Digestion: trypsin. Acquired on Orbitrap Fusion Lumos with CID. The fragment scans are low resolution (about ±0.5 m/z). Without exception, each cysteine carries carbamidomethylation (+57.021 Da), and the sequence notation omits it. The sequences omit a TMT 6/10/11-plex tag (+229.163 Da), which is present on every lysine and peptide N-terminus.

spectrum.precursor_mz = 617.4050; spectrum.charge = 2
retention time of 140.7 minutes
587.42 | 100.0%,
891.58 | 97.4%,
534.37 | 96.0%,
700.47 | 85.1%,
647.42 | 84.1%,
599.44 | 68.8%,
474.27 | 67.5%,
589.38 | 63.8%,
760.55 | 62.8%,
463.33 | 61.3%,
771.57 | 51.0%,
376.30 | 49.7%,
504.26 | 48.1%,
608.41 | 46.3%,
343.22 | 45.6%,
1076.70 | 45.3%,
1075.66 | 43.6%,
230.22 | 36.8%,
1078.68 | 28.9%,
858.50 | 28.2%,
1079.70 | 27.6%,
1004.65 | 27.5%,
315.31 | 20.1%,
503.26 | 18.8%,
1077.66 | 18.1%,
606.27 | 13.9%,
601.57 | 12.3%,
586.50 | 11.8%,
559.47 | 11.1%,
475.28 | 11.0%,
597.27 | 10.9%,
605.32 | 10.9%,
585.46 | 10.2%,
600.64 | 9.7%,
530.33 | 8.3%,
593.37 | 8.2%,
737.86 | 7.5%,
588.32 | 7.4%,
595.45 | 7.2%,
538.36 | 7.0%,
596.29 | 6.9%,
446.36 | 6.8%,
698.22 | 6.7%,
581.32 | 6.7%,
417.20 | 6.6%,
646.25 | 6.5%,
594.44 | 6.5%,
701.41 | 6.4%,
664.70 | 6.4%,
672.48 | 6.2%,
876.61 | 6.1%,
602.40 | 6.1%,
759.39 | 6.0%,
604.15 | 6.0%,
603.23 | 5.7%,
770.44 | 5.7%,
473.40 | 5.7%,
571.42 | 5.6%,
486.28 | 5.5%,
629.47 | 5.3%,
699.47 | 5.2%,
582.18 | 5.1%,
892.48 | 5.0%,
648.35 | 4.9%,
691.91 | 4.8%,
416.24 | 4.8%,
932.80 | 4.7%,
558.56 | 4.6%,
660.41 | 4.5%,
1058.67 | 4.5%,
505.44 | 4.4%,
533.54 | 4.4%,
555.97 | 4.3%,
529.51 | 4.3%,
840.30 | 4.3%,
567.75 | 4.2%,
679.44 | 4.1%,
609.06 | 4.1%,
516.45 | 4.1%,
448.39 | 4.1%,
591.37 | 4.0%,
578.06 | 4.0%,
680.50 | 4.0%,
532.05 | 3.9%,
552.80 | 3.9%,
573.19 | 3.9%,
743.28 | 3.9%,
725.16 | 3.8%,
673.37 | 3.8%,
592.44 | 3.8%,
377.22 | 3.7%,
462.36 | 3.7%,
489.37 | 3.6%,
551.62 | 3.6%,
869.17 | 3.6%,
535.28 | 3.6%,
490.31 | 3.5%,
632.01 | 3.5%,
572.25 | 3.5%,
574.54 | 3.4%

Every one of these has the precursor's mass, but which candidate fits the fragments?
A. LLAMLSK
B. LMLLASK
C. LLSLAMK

(B)
Tally of matched b and y ions: 7 for A, 13 for B and 7 for C.

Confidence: secure
Fragment ions:
mz,ion
376.30,y1
463.33,y2
534.37,y3
647.42,y4
760.55,y5
891.58,y6
343.22,b1
474.27,b2
587.42,b3
700.47,b4
771.57,b5
858.50,b6
629.47,y4-H2O
315.31,a1
559.47,a3
608.41,parent-H2O++
377.22,y1 13C
475.28,b2 13C
535.28,y3 13C
588.32,b3 13C
648.35,y4 13C
701.41,b4 13C
892.48,y6 13C